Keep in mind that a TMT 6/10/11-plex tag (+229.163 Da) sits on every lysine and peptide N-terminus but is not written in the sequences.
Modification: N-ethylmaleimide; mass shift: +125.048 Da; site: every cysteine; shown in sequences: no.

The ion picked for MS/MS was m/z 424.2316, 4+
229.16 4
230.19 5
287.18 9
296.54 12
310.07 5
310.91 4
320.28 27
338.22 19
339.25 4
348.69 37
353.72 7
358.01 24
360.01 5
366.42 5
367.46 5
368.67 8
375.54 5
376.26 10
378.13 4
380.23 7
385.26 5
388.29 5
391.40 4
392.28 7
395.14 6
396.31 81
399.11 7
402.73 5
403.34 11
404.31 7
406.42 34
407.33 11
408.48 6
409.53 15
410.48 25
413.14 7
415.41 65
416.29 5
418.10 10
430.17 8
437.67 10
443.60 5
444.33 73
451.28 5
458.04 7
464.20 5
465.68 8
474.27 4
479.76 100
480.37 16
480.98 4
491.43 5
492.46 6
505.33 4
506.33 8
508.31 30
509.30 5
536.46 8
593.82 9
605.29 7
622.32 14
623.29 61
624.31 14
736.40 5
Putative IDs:
  RNYSHALDGLYR (0.99)
Chemical formula: C72[13C]4H117N22[15N]O21 | Intensity explained: 56% | Neutral mass: 1692.897 Da | Residues the ladder does not order: R1-H5, Y11-R12
Ion assignments: b6++ = 479.76, b8+++ = 396.31, b5++ = 444.33, b9+++ = 415.41, y5 = 623.29, y4 = 508.31, y2-H2O or b6+++ = 320.28, y2 = 338.22, b9++ = 622.32, y5 iso1 = 624.31, b8++ = 593.82, y6++ = 368.67, b7++ = 536.46, y4 iso1 = 509.30, y3 = 451.28, y6 = 736.40

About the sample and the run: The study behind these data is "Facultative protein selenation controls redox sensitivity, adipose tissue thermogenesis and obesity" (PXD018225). Organism(s): Mus musculus. Cleavage enzyme: trypsin. Mass spectrometer LTQ Orbitrap Velos, fragmentation CID. Fragment masses are of low resolution, good to about 0.5 m/z.